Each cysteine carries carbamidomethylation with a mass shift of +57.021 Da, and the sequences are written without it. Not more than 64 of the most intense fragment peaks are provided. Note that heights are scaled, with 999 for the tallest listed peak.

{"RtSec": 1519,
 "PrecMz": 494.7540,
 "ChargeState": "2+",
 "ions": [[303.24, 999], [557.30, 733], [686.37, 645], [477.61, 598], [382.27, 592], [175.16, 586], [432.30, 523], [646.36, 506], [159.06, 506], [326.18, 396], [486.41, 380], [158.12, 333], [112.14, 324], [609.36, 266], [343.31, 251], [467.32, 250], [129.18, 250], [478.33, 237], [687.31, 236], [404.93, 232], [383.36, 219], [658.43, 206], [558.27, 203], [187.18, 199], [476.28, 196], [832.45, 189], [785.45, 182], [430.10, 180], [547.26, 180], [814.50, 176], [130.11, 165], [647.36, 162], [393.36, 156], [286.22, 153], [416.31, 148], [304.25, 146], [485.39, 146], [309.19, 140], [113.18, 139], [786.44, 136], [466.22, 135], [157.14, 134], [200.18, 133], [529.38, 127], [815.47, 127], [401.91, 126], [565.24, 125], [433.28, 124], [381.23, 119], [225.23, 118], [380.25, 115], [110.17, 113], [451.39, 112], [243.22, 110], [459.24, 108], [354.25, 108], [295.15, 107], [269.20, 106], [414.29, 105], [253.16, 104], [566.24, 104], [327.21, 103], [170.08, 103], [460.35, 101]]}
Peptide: WRVDEQR (prob. 0.99)
Molecular formula: C42H65N15O13
Intensity explained: 45%
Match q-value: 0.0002
From protein: PROP1-like PPR domain-containing protein (TB927.1.2990, Q4GYS4)
Residues: 994-1000
Order taken from the database: none
Fragment annotation: y1 175.16 | y2 303.24 | y3 432.30 | y4 547.26 | y5 646.36 | y6++ 401.91 | b2 343.31 | b4 557.30 | b5 686.37 | b6 814.50 | y1-H2O 157.14 | y1-NH3 158.12 | y2-NH3 286.22 | y6-NH3 785.45 | b2-NH3 326.18 | a3 or y3-H2O 414.29 | y3 M+1 433.28 | b4 M+1 558.27 | y5 M+1 647.36 | b5 M+1 687.31

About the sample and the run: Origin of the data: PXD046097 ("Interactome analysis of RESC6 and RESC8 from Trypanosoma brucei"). The sample was taken from Trypanosoma brucei. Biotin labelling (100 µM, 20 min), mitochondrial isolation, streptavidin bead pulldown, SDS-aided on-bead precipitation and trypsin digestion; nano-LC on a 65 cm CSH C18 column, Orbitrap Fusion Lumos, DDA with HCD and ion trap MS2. The digest was prepared with trypsin. MS instrument: Orbitrap Fusion Lumos | fragmentation: HCD. Fragment masses are of low resolution, good to about 0.5 m/z.